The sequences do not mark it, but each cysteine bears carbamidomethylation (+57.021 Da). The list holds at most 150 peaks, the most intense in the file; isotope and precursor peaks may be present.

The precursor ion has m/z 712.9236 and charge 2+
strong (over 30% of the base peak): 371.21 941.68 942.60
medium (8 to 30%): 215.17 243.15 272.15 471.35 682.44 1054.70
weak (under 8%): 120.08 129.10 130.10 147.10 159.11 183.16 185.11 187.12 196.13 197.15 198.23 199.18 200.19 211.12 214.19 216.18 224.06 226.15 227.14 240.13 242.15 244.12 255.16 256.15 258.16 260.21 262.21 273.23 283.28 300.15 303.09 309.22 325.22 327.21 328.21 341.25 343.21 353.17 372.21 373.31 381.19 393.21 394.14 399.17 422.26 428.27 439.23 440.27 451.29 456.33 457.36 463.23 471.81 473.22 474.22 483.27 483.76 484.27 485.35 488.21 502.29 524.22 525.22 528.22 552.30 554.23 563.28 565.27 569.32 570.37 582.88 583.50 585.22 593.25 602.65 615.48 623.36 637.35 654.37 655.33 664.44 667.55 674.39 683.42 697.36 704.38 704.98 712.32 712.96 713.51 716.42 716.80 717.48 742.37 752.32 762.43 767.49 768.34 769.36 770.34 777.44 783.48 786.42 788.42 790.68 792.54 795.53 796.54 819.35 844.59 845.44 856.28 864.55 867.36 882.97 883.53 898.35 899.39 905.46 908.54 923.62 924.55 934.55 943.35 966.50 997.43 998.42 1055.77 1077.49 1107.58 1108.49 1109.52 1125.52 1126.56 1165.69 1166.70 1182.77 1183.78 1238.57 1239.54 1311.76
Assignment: IEQIPQTLELIK 99%
Modified residues: none
Calculated mass: 1423.8286 Da
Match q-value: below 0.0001
Neutral mass: 1423.833 Da
Annotation:
129.10: y1-H2O
147.10: y1
215.17: a2
226.15: b2-NH3
242.15: y2-H2O
243.15: b2
260.21: y2
343.21: a3
353.17: b3-H2O
371.21: b3
372.21: b3+i
456.33: a4
471.35: y8^2
484.27: b4
502.29: y4
716.42: y6
844.59: y7
941.68: y8
942.60: y8+i
1054.70: y9
1055.77: y9+i
1182.77: y10
1183.78: y10+i

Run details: Source species: Nitrosopumilus maritimus SCM1. The study asks how growth temperature and iron availability interact to shape iron requirements and iron use efficiency in the marine ammonia-oxidizing archaeon Nitrosopumilus maritimus SCM1. Cultures were grown at 23, 27 and 32 °C under low-iron (250 nM) and high-iron (1.25 µM) conditions, and whole-cell proteomes were compared. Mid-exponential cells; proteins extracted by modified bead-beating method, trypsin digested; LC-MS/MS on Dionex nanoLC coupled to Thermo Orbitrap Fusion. The sample: strain: SCM1; material: whole cells; medium: trace metal clean medium with 1 mM ammonia. The proteins underwent trypsin digestion. Instrument used: Orbitrap Fusion. Expect fragment mass errors of up to 0.5 m/z.